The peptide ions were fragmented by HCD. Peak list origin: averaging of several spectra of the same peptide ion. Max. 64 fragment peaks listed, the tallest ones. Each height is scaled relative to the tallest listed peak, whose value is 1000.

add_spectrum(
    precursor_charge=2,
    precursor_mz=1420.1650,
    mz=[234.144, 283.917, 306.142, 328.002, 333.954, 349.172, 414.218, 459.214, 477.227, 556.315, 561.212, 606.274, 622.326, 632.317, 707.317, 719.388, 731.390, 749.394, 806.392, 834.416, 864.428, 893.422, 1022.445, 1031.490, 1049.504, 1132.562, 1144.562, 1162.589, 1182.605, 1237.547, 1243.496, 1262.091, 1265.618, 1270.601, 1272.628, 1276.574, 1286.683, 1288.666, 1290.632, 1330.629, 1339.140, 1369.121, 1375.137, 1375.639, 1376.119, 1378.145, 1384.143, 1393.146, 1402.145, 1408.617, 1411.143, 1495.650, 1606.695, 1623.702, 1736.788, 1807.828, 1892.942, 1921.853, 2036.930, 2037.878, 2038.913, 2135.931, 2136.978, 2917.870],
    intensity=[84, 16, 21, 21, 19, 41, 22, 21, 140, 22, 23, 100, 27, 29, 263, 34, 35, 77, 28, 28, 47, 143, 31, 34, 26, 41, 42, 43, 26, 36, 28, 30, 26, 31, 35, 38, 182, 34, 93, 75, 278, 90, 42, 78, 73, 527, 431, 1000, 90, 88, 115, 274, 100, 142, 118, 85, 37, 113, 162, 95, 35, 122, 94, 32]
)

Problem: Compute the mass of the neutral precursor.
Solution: 2838.315 Da, the result of (m/z minus 1.00728) times 2.

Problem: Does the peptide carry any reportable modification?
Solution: Yes. Reportable: a hexose on K4.

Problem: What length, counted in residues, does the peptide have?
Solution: Its length is 24 residues.

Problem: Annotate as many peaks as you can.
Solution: y2 234.14; y3 349.17; y4 477.23; y5 606.27; y6 707.32; y7 806.39; y8 893.42; y9 1022.45; y11 1237.55; y13 1408.62; y14 1495.65; y15 1623.70; y16 1736.79; y17 1807.83; y18 1921.85; y19 2036.93; y20 2135.93; b3 414.22; y4-H2O 459.21; y15-NH3 1606.70; parent-H2O^2 1411.14

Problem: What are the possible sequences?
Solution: {"VQWK(hex)VDNALQSGNSQESVTEQDSK": 0.99}

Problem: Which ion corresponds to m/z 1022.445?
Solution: That peak, m/z 1022.445, is y9: the last 9 residues (ESVTEQDSK), charge 1+.